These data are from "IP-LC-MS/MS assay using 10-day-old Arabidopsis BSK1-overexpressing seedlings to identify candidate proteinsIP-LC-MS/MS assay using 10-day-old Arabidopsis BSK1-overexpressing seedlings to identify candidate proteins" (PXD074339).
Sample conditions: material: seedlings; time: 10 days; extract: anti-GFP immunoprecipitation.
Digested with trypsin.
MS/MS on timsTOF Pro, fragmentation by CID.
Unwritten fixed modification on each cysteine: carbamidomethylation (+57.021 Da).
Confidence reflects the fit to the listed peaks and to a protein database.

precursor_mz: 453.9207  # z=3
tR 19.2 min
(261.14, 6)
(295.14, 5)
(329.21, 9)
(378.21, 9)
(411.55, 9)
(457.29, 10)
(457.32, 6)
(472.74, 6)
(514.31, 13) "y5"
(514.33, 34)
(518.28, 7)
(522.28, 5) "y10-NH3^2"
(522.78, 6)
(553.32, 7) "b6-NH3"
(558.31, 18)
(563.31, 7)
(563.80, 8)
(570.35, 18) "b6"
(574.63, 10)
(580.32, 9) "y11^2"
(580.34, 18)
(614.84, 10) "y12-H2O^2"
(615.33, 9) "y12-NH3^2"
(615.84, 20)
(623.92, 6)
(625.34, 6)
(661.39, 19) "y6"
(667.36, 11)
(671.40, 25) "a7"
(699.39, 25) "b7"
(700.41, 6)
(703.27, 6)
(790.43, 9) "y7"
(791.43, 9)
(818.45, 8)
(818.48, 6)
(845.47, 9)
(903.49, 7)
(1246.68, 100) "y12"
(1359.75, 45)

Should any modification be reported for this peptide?
None.

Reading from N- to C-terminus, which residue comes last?
Arginine (R)

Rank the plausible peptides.
LSVRGGEFGKGPR
Conf.: secure, 99%

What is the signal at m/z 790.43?
mz=790.43; ion=y7; description=the last 7 residues (EFGKGPR), charge 1+

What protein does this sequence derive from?
Similarity to ribosomal protein 30S subunit (Q9FLV3), residues 180 to 192; number of other genes with the same peptide: 1.

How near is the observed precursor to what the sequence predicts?
Theoretical m/z = 453.9212, thus error = -1.2 ppm.

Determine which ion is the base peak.
m/z 1246.68 corresponds to y12, i.e. the last 12 residues (SVRGGEFGKGPR), charge 1+.